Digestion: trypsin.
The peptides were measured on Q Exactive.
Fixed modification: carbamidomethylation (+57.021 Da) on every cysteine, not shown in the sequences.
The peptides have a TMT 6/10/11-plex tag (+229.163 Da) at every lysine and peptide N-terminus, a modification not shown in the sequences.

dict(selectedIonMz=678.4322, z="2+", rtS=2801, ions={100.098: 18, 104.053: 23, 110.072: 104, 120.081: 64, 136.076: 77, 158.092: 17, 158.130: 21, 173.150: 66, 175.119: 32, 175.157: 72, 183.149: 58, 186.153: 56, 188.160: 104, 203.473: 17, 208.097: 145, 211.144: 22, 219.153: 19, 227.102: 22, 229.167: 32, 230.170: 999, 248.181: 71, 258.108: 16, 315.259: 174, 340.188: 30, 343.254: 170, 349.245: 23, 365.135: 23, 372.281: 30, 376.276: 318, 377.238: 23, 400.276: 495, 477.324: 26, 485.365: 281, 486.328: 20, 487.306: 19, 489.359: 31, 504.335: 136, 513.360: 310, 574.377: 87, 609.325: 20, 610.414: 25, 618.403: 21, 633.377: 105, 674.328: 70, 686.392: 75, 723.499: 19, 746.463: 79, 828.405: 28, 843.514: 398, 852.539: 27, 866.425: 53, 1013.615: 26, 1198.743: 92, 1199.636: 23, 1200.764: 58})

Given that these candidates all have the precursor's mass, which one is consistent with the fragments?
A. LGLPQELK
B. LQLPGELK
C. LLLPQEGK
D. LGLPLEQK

LGLPLEQK (D). How many b and y ions match? 10 for A, 5 for B, 3 for C and 12 for D.

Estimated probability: 0.99
Assignments: LP-CO internal (183.149) | LP internal (211.144) | tag ion (230.170) | EQ internal (258.108) | a1 (315.259) | PLE internal (340.188) | b1 (343.254) | a2 (372.281) | y1 (376.276) | b2 (400.276) | a3 (485.365) | y2-NH3 (487.306) | y2 (504.335) | b3 (513.360) | b4 (610.414) | y3 (633.377) | b5 (723.499) | y4 (746.463) | y5 (843.514) | b6 (852.539) | y7 (1013.615)